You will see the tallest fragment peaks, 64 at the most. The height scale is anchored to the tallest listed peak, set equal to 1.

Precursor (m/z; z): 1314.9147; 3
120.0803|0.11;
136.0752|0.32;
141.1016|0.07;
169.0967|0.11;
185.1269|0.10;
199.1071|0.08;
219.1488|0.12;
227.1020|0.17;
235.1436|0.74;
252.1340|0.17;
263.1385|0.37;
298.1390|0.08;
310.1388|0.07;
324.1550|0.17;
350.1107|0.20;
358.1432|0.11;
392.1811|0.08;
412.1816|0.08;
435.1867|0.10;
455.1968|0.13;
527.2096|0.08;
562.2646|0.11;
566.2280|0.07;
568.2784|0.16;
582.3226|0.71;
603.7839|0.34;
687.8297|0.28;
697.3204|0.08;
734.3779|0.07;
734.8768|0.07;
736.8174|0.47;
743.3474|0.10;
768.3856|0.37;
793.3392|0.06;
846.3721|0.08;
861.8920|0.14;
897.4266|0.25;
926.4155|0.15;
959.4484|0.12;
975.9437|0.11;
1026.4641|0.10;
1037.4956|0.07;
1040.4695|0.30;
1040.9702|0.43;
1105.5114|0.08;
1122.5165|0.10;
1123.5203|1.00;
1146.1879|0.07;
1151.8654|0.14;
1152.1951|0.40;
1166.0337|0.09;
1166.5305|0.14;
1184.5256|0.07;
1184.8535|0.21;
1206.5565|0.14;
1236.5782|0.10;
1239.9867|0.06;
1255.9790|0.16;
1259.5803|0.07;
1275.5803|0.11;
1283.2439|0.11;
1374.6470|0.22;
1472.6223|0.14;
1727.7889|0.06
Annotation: none made
Ranked matches: none found

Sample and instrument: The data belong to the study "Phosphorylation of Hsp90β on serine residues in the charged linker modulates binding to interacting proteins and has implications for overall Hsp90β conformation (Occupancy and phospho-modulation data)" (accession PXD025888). The sample under study is from Homo sapiens. MS used: Orbitrap Fusion.